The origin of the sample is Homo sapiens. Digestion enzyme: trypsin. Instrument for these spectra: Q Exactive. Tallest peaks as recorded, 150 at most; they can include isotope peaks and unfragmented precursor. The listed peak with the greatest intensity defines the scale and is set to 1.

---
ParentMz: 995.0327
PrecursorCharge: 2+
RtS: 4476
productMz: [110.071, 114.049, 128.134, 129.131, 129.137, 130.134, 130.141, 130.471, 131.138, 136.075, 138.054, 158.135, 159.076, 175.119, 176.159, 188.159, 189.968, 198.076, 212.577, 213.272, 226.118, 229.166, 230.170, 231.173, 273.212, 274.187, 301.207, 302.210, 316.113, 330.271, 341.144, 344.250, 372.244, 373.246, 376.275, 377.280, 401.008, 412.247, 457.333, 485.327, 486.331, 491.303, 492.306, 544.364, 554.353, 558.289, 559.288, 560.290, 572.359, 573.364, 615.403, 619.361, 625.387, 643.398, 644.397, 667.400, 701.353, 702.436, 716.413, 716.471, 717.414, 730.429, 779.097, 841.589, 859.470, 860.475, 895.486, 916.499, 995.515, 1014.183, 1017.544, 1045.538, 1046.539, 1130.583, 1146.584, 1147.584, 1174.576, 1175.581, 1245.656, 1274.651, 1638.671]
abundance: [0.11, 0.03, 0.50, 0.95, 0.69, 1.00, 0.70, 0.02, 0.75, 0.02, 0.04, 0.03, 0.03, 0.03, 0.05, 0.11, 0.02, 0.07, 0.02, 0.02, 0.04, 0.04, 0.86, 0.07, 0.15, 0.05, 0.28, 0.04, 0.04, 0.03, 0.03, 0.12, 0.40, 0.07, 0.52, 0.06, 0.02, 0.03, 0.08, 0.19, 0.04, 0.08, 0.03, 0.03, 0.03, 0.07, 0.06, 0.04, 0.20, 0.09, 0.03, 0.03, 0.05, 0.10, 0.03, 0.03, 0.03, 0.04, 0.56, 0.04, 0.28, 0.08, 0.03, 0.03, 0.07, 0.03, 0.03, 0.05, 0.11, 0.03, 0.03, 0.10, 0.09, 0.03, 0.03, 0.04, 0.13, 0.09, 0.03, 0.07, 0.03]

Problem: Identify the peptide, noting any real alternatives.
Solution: (+229.16)-AALSASEGEEVPQDK(+229.16), 0.99

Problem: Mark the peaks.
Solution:
m/z 376.28: y1
m/z 491.30: y2
m/z 619.36: y3
m/z 716.41: y4
m/z 1130.58: y8
m/z 301.21: b1
m/z 372.24: b2
m/z 485.33: b3
m/z 572.36: b4
m/z 643.40: b5
m/z 730.43: b6
m/z 859.47: b7
m/z 916.50: b8
m/z 1045.54: b9
m/z 1174.58: b10
m/z 554.35: b4-H2O
m/z 625.39: b5-H2O
m/z 273.21: a1
m/z 344.25: a2
m/z 457.33: a3
m/z 544.36: a4
m/z 615.40: a5
m/z 702.44: a6
m/z 1017.54: a9
m/z 1146.58: a10
m/z 159.08: internal SA
m/z 226.12: internal PQ
m/z 316.11: internal EGE
m/z 341.14: internal PQD
m/z 230.17: intact tag
m/z 128.13: reporter
m/z 129.13: reporter
m/z 129.14: reporter
m/z 130.13: reporter
m/z 130.14: reporter
m/z 131.14: reporter
m/z 231.17: intact tag 13C
m/z 302.21: b1 13C
m/z 373.25: b2 13C
m/z 377.28: y1 13C
m/z 486.33: b3 13C
m/z 492.31: y2 13C
m/z 573.36: b4 13C
m/z 644.40: b5 13C
m/z 717.41: y4 13C
m/z 860.48: b7 13C
m/z 1046.54: b9 13C
m/z 1147.58: a10 13C
m/z 1175.58: b10 13C

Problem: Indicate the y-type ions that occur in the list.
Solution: y1, y2, y3, y4 and y8.